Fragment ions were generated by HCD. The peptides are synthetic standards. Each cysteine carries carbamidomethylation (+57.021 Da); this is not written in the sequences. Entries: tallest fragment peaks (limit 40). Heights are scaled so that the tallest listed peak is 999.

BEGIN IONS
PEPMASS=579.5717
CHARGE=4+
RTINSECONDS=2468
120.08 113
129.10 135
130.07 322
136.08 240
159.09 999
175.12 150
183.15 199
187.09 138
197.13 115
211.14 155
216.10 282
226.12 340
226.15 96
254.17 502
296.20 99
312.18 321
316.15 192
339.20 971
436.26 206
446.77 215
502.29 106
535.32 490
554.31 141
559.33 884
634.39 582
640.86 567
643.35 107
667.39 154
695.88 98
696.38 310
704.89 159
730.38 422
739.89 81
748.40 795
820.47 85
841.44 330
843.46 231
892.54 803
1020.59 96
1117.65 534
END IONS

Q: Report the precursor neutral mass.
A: Using (m/z − 1.00728) × 4, the mass is 2314.258 Da.

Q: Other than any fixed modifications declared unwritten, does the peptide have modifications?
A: No, none.

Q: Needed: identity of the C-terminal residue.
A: Arginine [R].

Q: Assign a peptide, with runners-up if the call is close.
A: PLQPVVWSQYPQPKLLEHR
Match confidence: 99%

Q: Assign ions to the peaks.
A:
136.08  immonium Y
159.09  immonium W
175.12  y1
183.15  a2
197.13  internal-PV
211.14  b2
216.10  internal-SQ
226.12  internal-QP
226.15  internal-PK
296.20  internal-PVV
312.18  y2
339.20  b3
436.26  b4
446.77  y7++
502.29  y8-NH3++
535.32  b5
554.31  y4
559.33  y9++
634.39  b6
640.86  y10++
667.39  y5
695.88  y11-H2O++
696.38  y11-NH3++
704.89  y11++
739.89  y12-NH3++
748.40  y12++
820.47  b7
841.44  y13++
892.54  y7
1020.59  y8
1117.65  y9

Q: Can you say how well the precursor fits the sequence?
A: The expected m/z is 579.5719, making the error -0.4 ppm.